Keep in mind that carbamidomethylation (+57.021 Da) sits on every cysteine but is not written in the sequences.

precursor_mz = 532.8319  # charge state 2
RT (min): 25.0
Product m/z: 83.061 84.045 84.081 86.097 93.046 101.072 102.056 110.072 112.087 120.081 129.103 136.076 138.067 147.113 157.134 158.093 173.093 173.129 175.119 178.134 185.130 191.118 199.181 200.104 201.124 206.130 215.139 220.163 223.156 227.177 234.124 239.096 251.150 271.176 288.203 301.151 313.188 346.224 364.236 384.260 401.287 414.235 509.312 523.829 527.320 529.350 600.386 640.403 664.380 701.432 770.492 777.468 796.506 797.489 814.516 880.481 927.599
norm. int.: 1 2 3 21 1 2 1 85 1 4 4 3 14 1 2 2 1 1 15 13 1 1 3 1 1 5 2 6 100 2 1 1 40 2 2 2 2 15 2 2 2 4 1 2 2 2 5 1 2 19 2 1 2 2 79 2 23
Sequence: HILTAQLIR (prob. 50%) or HLLTAQLIR (prob. 50%)
These differ only by I and L, which have the same mass.
Observed mass: 1063.649 Da
Ions assigned for the leading candidate:
223.156  a2
110.072  immonium H
814.516  y7
251.150  b2
927.599  y8
86.097  immonium L/I
701.432  y6
175.119  y1
346.224  b3-H2O
600.386  y5
414.235  LTAQ internal
199.181  IL-CO internal
271.176  y2-NH3
101.072  immonium Q
796.506  y7-H2O
529.350  y4
364.236  b3
401.287  y3
797.489  y7-NH3
288.203  y2
158.093  y1-NH3
84.045  immonium Q-NH3
664.380  b6
301.151  TAQ internal
227.177  IL internal
384.260  y3-NH3
313.188  AQL internal
523.829  precursor-H2O++
215.139  LT internal
200.104  AQ internal
112.087  immonium R-NH3
173.093  TA internal
777.468  b7

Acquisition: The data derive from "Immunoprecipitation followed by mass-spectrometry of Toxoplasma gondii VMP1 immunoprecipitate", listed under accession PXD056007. The origin of the sample is Toxoplasma gondii RH. Sample details: strain: RH TIR1; material: tachyzoites grown in human foreskin fibroblasts; genotype: parental (RHTIR1); treatment: no auxin (IAA); time: 48 h post-infection; extract: anti-HA immunoprecipitate. Protease: trypsin. How were the spectra acquired? On Q Exactive HF, using HCD.